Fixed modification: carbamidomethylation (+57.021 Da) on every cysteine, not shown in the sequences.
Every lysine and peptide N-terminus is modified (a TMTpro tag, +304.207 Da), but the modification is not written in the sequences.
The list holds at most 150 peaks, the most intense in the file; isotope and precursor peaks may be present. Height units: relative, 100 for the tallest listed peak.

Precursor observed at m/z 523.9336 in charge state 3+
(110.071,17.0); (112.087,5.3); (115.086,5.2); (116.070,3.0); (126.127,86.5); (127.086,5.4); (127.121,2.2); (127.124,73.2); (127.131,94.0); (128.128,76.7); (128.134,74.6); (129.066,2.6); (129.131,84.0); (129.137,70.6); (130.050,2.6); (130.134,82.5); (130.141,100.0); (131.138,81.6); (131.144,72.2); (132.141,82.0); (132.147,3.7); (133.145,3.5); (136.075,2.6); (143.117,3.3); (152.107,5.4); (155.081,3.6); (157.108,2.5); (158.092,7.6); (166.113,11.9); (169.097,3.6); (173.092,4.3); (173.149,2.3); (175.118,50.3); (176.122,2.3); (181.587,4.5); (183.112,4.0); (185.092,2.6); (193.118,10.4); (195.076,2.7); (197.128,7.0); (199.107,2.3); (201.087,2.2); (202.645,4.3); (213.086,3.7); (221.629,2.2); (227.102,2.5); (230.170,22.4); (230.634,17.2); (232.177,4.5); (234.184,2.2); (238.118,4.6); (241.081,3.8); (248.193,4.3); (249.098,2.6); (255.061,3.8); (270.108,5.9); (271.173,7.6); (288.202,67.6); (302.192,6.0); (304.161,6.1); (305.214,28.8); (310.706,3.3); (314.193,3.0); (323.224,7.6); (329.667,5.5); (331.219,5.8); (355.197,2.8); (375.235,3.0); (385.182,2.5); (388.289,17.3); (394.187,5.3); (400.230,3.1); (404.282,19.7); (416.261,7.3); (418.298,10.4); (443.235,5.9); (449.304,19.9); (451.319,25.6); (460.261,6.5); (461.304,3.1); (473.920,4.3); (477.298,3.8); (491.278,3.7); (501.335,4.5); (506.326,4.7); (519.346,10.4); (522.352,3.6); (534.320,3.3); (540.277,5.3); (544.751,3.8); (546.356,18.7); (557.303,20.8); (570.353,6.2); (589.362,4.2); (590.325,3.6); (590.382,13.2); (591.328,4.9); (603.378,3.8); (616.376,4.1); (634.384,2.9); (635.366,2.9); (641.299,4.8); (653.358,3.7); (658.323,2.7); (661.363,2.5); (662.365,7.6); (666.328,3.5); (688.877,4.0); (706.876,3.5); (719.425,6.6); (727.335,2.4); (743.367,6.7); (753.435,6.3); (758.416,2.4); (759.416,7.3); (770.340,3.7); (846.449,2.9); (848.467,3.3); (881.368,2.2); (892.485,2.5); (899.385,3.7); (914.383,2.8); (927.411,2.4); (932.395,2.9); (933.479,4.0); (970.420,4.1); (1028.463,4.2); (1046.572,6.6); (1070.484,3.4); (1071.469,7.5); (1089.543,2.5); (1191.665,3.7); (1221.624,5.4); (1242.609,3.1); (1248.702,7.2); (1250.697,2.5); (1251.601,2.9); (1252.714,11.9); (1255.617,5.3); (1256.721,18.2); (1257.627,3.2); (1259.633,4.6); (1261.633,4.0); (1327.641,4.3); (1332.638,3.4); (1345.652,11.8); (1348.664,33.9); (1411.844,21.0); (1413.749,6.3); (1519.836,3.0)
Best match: LTAEEM(+15.99)DERR (99%)
Elemental formula: C57[13C]7H109N17[15N]2O24S
Monoisotopic mass: 1568.7789 Da
Precursor mass error: +0.0 ppm
Matched intensity: 61%
Cleavages seen: 8 of 9
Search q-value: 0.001
Neutral mass: 1568.779 Da
Stretches of unproven order: M6-D7
Ions assigned: y1 = 175.118; y2 = 331.219; y2^2+ = 166.113; y3 = 460.261; y3^2+ = 230.634; b1 = 418.298; b2 = 519.346; b3 = 590.382; b4 = 719.425; b5 = 848.467; y1-H2O = 157.108; y1-NH3 = 158.092; y2-NH3 = 314.193; y3-NH3 = 443.235; y3-H2O^2+ = 221.629; y5-CH4SO = 658.323; b2-H2O = 501.335; immonium R-NH3 = 112.087; whole tag = 305.214; tag reporter = 126.127; tag reporter = 127.121; tag reporter = 127.124; tag reporter = 127.131; tag reporter = 128.128; tag reporter = 128.134; tag reporter = 129.131; tag reporter = 129.137; tag reporter = 130.134; tag reporter = 130.141; tag reporter = 131.138; tag reporter = 131.144; tag reporter = 132.141; tag reporter = 132.147; tag reporter = 133.145; y1 13C = 176.122

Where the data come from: Organism of origin: Mus musculus. Experimental condition: material: chondrocytes; extract: total protein (unenriched); fraction: 02. Proteolysis was carried out with trypsin. The instrument used was Orbitrap Fusion Lumos.